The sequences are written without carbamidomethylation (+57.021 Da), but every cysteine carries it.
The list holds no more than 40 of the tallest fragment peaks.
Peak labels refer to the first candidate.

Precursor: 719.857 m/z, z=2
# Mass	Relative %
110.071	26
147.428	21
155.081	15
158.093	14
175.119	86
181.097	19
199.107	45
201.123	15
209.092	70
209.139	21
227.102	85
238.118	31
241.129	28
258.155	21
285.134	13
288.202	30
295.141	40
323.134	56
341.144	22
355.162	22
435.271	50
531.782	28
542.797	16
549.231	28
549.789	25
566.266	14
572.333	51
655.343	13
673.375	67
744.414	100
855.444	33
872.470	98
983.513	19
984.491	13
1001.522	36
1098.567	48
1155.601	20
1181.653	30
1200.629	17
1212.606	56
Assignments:
175.119,y1 +R
288.202,y2 +I
435.271,y3 +F
572.333,y4 +H
673.375,y5 +T
744.414,y6 +A
872.470,y7 +Q
1001.522,y8 +E
1098.567,y9 +P
549.789,y9++
1155.601,y10 +G
1212.606,y11 +G
655.343,y12++ +P
227.102,b2 +EP
341.144,b4 +GG
158.093,y1-NH3
855.444,y7-NH3
983.513,y8-H2O
984.491,y8-NH3
209.092,b2-H2O
323.134,b4-H2O
549.231,b6-H2O
199.107,a2
155.081,internal PG
285.134,internal HF
355.162,internal PEQ
110.071,immonium H
Call: EPGGPEQATHFIR (confidence 99%)
Modifications: none
Calculated monoisotopic mass: 1437.7001 Da
Bond coverage: 12 of 12
Neutral mass: 1437.699 Da

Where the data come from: The sample: run type: standard. Fragmentation mode: HCD. The peptides are synthetic standards.